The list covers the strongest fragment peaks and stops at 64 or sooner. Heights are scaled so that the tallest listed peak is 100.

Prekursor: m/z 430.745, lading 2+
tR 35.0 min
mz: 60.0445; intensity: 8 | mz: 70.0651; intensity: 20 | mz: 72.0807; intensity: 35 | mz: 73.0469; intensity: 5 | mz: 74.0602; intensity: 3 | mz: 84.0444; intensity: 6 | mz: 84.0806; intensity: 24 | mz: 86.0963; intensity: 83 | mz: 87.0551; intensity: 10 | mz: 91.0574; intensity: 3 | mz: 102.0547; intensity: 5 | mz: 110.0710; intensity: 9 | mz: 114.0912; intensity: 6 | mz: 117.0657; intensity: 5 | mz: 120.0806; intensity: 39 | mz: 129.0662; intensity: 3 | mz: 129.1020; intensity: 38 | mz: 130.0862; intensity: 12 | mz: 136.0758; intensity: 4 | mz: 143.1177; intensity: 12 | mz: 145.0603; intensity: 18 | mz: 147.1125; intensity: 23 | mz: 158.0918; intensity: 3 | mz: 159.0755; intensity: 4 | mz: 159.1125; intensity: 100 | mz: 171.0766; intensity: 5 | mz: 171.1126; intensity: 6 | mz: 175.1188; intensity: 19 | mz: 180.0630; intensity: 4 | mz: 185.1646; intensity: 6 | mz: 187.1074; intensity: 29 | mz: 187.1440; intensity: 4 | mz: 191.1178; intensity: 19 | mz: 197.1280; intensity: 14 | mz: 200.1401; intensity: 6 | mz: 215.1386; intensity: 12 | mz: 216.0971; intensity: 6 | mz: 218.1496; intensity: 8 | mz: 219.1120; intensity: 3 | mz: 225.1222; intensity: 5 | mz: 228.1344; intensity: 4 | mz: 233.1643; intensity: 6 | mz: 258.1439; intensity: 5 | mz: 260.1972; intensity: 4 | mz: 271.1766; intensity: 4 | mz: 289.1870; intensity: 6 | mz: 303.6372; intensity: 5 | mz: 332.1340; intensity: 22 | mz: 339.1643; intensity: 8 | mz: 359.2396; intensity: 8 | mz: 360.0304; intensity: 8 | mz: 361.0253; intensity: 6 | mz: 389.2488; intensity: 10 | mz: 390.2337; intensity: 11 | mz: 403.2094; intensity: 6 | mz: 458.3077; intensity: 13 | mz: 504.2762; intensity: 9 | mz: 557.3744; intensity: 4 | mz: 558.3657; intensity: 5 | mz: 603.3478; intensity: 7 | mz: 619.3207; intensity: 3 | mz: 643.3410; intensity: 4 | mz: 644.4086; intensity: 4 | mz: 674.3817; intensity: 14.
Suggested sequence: SVAVDTLR
Estimated confidence: almost certain
PTMs: none
Chemical formula: C36H65N11O13
Theoretical neutral mass: 859.4763 Da
Backbone bonds with an ion: 5 of 7
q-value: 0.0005
Protein: E3 ubiquitin-protein ligase RNFT2 (RNFT2, Q96EX2)
Observed mass: 859.475 Da
What each peak is:
mz: 60.0445; intensity: 8; assignment: a1 | mz: 70.0651; intensity: 20; assignment: ? | mz: 72.0807; intensity: 35; assignment: Imm-V | mz: 73.0469; intensity: 5; assignment: ? | mz: 74.0602; intensity: 3; assignment: Imm-T | mz: 84.0444; intensity: 6; assignment: ? | mz: 84.0806; intensity: 24; assignment: ? | mz: 86.0963; intensity: 83; assignment: Imm-L/I | mz: 87.0551; intensity: 10; assignment: ? | mz: 91.0574; intensity: 3; assignment: ? | mz: 102.0547; intensity: 5; assignment: ? | mz: 110.0710; intensity: 9; assignment: ? | mz: 114.0912; intensity: 6; assignment: ? | mz: 117.0657; intensity: 5; assignment: ? | mz: 120.0806; intensity: 39; assignment: ? | mz: 129.0662; intensity: 3; assignment: ? | mz: 129.1020; intensity: 38; assignment: ? | mz: 130.0862; intensity: 12; assignment: ? | mz: 136.0758; intensity: 4; assignment: ? | mz: 143.1177; intensity: 12; assignment: internal-VA-CO | mz: 145.0603; intensity: 18; assignment: ? | mz: 147.1125; intensity: 23; assignment: ? | mz: 158.0918; intensity: 3; assignment: y1-NH3 | mz: 159.0755; intensity: 4; assignment: ? | mz: 159.1125; intensity: 100; assignment: a2 | mz: 171.0766; intensity: 5; assignment: ? | mz: 171.1126; intensity: 6; assignment: internal-VA | mz: 175.1188; intensity: 19; assignment: y1 | mz: 180.0630; intensity: 4; assignment: ? | mz: 185.1646; intensity: 6; assignment: ? | mz: 187.1074; intensity: 29; assignment: b2 | mz: 187.1440; intensity: 4; assignment: internal-TL-CO | mz: 191.1178; intensity: 19; assignment: ? | mz: 197.1280; intensity: 14; assignment: internal-TL-H2O | mz: 200.1401; intensity: 6; assignment: ? | mz: 215.1386; intensity: 12; assignment: internal-TL | mz: 216.0971; intensity: 6; assignment: ? | mz: 218.1496; intensity: 8; assignment: ? | mz: 219.1120; intensity: 3; assignment: ? | mz: 225.1222; intensity: 5; assignment: ? | mz: 228.1344; intensity: 4; assignment: ? | mz: 233.1643; intensity: 6; assignment: ? | mz: 258.1439; intensity: 5; assignment: b3 | mz: 260.1972; intensity: 4; assignment: ? | mz: 271.1766; intensity: 4; assignment: y2-NH3 | mz: 289.1870; intensity: 6; assignment: ? | mz: 303.6372; intensity: 5; assignment: ? | mz: 332.1340; intensity: 22; assignment: ? | mz: 339.1643; intensity: 8; assignment: ? | mz: 359.2396; intensity: 8; assignment: ? | mz: 360.0304; intensity: 8; assignment: ? | mz: 361.0253; intensity: 6; assignment: ? | mz: 389.2488; intensity: 10; assignment: y3 | mz: 390.2337; intensity: 11; assignment: ? | mz: 403.2094; intensity: 6; assignment: ? | mz: 458.3077; intensity: 13; assignment: ? | mz: 504.2762; intensity: 9; assignment: y4 | mz: 557.3744; intensity: 4; assignment: ? | mz: 558.3657; intensity: 5; assignment: ? | mz: 603.3478; intensity: 7; assignment: y5 | mz: 619.3207; intensity: 3; assignment: ? | mz: 643.3410; intensity: 4; assignment: ? | mz: 644.4086; intensity: 4; assignment: ? | mz: 674.3817; intensity: 14; assignment: y6.

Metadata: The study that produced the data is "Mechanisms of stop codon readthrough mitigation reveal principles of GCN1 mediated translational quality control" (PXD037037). Species listed for the study: Caenorhabditis elegans and Homo sapiens. The peptides result from digestion with trypsin. MS2 spectra: HCD, acquired on Q Exactive HF.